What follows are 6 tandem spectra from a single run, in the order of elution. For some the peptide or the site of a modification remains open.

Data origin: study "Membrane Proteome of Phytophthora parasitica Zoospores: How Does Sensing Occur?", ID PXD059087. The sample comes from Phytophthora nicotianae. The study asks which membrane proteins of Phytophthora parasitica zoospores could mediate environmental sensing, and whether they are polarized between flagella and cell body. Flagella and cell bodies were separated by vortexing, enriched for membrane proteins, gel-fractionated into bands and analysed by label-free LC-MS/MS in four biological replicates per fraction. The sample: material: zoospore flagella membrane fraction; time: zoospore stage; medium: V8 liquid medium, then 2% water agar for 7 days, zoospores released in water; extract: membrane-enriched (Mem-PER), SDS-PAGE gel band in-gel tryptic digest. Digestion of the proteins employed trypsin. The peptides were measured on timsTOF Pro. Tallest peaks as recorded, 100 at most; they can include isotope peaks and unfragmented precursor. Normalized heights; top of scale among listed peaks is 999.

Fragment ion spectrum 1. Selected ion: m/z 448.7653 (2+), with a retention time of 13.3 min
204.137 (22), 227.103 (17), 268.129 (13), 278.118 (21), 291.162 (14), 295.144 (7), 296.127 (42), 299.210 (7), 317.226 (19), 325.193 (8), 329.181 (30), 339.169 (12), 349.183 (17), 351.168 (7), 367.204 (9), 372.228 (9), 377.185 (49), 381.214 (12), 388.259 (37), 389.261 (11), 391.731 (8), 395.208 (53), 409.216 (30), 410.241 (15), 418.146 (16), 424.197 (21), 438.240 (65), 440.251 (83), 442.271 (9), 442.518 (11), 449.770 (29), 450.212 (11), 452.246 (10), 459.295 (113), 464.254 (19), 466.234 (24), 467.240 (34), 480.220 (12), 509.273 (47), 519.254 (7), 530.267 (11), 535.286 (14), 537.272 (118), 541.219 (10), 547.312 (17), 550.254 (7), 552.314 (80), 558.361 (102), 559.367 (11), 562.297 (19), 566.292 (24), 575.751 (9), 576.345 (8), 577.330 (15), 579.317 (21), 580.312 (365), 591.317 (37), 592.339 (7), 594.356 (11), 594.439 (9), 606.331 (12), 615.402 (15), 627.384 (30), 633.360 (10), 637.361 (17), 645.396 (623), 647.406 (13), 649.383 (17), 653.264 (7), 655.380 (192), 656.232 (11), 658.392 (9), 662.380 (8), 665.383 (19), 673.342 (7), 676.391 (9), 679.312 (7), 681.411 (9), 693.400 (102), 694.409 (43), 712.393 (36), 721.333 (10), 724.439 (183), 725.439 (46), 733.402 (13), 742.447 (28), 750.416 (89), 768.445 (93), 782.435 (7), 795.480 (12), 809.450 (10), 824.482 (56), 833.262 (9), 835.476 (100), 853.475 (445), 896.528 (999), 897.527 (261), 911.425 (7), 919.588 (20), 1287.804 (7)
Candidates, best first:
1. AT[-18.0106]PSVAAIGK [high, 85%]
2. none of these [very low, 15%]
Peak identities:
204.137,y2+
317.226,y3+
388.259,y4+
459.295,y5+
558.361,y6+
645.396,y7+
742.447,y8+
339.169,b4+
438.240,b5+
509.273,b6+
580.312,b7+
693.400,b8+
750.416,b9+
299.210,y3-H2O+
442.271,y5-NH3+
627.384,y7-H2O+
724.439,y8-H2O+
562.297,b7-H2O+
410.241,a5+
552.314,a7+
440.251,p-NH3++
896.528,p+
268.129,internal-T[-18.0106]PS
329.181,internal-SVAA
389.261,y4+ isotope
559.367,y6+ isotope
694.409,b8+ isotope
725.439,y8-H2O+ isotope
897.527,p+ isotope

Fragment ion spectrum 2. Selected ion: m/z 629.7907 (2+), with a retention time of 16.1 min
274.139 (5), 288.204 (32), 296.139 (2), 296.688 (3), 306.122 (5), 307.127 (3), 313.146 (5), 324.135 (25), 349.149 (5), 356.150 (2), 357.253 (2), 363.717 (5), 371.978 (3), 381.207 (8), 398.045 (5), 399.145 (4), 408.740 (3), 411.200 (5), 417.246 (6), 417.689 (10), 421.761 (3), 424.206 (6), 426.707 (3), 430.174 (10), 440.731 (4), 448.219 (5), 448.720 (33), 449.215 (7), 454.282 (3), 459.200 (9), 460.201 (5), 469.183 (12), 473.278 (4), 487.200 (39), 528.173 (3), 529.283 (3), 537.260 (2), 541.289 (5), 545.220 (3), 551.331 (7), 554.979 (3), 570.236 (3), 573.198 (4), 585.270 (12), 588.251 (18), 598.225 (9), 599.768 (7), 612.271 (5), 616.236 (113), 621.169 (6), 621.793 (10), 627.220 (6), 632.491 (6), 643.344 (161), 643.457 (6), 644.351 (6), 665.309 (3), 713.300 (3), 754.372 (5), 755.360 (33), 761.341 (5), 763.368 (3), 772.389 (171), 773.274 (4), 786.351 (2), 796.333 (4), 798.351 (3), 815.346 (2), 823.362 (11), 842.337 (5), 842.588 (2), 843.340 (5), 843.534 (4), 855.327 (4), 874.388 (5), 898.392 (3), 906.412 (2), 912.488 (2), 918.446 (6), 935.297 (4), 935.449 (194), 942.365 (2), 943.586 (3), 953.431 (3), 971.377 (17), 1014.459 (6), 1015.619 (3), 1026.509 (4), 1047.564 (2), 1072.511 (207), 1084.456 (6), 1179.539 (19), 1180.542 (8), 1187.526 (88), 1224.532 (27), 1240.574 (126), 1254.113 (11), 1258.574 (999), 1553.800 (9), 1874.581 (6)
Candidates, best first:
1. ADHYEPEEIR [very high, 99%]
Peak identities:
288.204,y2+
417.246,y3+
643.344,y5+
772.389,y6+
935.449,y7+
1072.511,y8+
1187.526,y9+
324.135,b3+
487.200,b4+
616.236,b5+
713.300,b6+
842.337,b7+
971.377,b8+
1084.456,b9+
754.372,y6-H2O+
755.360,y6-NH3+
585.270,y9-H2O++
306.122,b3-H2O+
469.183,b4-H2O+
598.225,b5-H2O+
296.139,a3+
459.200,a4+
1258.574,p+
430.174,internal-HYE
460.201,a4+ isotope
644.351,y5+ isotope
843.340,b7+ isotope

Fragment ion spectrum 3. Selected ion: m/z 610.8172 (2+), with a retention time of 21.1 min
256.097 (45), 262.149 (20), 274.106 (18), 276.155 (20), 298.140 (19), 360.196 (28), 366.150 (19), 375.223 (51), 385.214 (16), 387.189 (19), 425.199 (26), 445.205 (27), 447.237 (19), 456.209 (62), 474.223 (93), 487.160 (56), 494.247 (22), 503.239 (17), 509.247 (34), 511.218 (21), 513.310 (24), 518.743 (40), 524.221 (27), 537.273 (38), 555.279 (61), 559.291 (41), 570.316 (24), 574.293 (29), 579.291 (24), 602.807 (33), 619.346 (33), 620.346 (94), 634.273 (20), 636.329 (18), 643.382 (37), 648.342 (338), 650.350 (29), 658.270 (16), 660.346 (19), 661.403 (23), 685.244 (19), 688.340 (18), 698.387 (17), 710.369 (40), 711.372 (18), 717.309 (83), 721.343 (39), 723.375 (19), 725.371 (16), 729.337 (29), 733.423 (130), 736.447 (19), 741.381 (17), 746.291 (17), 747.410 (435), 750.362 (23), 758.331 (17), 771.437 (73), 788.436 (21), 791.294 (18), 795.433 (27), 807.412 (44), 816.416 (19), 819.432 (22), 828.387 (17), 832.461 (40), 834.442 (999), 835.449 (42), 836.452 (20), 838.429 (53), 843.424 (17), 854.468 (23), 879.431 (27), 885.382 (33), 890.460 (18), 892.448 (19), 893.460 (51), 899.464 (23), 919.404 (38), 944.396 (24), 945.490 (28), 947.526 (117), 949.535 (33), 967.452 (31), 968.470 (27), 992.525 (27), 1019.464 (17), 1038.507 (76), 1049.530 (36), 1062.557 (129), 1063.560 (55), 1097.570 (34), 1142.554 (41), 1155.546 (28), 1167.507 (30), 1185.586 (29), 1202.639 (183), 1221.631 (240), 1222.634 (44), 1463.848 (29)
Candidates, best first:
1. GTDLSVC[+71.0371]VVEK [moderate, 75%]
2. none of these [very low, 25%]
Peak identities:
276.155,y2+
375.223,y3+
648.342,y5+
747.410,y6+
834.442,y7+
947.526,y8+
1062.557,y9+
274.106,b3+
387.189,b4+
474.223,b5+
256.097,b3-H2O+
456.209,b5-H2O+
555.279,b6-H2O+
828.387,b8-H2O+
835.449,y7+ isotope
836.452,y7+ 2nd isotope
1063.560,y9+ isotope

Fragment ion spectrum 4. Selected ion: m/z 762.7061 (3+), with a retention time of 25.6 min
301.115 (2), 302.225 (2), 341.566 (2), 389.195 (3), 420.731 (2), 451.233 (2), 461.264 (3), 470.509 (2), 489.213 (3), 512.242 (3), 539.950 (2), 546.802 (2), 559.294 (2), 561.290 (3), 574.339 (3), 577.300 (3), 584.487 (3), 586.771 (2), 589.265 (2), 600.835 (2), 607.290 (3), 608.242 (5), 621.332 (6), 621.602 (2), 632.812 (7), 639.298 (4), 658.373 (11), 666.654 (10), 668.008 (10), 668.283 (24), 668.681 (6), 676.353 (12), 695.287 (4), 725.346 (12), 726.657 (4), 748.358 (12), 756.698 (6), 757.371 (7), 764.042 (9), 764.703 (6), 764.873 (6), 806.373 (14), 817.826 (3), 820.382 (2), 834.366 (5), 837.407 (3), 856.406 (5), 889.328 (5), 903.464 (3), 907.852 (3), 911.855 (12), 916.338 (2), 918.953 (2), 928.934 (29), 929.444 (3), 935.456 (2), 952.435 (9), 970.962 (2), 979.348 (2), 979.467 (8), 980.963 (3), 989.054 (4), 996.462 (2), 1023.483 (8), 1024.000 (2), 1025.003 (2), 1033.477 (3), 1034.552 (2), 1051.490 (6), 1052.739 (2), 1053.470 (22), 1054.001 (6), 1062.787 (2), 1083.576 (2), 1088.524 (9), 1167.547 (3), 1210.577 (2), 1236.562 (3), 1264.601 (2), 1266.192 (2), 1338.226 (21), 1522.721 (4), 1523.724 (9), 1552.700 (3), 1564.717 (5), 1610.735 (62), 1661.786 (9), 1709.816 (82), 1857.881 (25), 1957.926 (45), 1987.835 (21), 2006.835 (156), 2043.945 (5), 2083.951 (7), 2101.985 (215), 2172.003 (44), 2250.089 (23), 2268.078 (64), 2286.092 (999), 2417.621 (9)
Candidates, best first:
1. LAGSTFVN[+0.9840]GSSPSKDDTAVFER [high, 90%]
Peak identities:
451.233,y3+
621.332,y5+
837.407,y7+
952.435,y8+
1167.547,y10+
1264.601,y11+
632.812,y11++
748.358,y14++
1610.735,y15+
1709.816,y16+
928.934,y17++
1957.926,y18+
979.467,y18++
2101.985,y20+
1051.490,y20++
577.300,b6+
676.353,b7+
935.456,b10+
725.346,b15++
1564.717,b16+
820.382,y7-NH3+
970.962,y18-NH3++
2083.951,y20-H2O+
559.294,b6-H2O+
756.698,p-H2O+++
2286.092,p+
929.444,y17++ isotope

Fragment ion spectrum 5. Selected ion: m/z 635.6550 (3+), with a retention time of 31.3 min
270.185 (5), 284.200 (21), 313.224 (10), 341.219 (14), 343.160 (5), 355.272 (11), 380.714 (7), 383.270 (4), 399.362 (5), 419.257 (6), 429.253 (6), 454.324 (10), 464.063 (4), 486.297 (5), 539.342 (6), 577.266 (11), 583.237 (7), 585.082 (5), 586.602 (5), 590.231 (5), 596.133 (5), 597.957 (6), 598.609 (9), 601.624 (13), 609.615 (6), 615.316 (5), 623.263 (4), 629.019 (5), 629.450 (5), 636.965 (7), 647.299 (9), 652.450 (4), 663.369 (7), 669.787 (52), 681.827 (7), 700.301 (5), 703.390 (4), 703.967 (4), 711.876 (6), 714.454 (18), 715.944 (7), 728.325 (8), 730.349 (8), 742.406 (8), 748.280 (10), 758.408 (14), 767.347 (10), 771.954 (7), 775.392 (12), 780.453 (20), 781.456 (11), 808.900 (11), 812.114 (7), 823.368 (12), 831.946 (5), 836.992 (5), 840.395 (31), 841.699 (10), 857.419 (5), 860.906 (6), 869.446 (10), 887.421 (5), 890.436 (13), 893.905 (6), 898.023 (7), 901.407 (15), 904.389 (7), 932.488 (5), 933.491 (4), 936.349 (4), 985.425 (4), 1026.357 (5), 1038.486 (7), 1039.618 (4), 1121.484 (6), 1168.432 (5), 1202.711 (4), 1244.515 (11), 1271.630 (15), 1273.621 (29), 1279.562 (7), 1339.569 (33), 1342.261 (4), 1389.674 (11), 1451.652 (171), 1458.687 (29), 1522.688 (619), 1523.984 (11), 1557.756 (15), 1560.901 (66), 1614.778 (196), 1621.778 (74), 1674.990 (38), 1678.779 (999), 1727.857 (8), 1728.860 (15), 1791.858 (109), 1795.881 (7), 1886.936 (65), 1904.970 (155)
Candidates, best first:
1. LLGVAIN[-17.0265]GM[+15.9949]FDKEDLDR [moderate, 70%]
2. none of these [very low, 30%]
Peak identities:
647.299,y5+
775.392,y6+
890.436,y7+
669.787,y11++
1451.652,y12+
1522.688,y13+
1621.778,y14+
1678.779,y15+
1791.858,y16+
597.957,y16+++
284.200,b3+
383.270,b4+
1458.687,y13-CH4SO+
1557.756,y14-CH4SO+
1614.778,y15-CH4SO+
1727.857,y16-CH4SO+
887.421,y16-H2O++
857.419,b16-NH3++
355.272,a4+
341.219,internal-LGVA
1728.860,y16-CH4SO+ isotope

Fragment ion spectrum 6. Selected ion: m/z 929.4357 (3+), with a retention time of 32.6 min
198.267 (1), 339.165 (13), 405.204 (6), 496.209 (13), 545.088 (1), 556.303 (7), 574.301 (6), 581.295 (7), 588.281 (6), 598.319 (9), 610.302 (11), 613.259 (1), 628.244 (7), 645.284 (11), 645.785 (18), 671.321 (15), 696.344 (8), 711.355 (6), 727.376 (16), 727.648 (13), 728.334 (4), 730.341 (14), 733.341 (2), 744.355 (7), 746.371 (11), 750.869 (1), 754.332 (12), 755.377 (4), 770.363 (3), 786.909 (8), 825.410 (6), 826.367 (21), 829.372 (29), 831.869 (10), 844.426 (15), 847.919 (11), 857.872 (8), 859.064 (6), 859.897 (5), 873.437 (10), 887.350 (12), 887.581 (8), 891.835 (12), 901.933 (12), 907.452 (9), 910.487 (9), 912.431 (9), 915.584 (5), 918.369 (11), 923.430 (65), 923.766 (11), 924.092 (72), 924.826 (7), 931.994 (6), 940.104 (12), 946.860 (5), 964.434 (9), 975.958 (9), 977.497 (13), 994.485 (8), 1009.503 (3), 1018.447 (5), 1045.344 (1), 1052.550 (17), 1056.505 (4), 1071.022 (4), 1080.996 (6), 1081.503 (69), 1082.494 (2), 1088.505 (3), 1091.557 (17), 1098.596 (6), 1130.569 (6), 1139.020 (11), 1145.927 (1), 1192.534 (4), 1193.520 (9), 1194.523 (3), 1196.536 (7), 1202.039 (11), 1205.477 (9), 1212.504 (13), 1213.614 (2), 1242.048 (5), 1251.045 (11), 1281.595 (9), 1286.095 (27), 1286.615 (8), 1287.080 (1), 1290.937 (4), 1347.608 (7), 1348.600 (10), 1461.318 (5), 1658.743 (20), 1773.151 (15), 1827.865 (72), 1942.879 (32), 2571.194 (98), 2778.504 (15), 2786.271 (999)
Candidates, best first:
1. QSPAEIFADLGSDPVN[+0.9840]GM[+15.9949]TQHDVQGR [low, 40%]
2. QSPAEIFADLGSDPVNGM[+15.9949]TQHDVQ[+0.9840]GR [very low, 10%]
3. QSPAEIFADLGSDPVNGM[+15.9949]TQ[+0.9840]HDVQGR [very low, 10%]
4. none of these [low, 40%]
Localization is not certain.
Peak identities, taking the likeliest candidate:
574.301,y5+
711.355,y6+
728.334,y13++
829.372,y15++
857.872,y16++
1827.865,y17+
1942.879,y18+
1080.996,y20++
1202.039,y22++
2571.194,y24+
1286.095,y24++
844.426,b8+
696.344,y13-CH4SO++
1193.520,y22-NH3++
496.209,b5-NH3+
755.377,b7-H2O+
923.430,p-H2O+++
2786.271,p+
923.766,p-H2O+++ isotope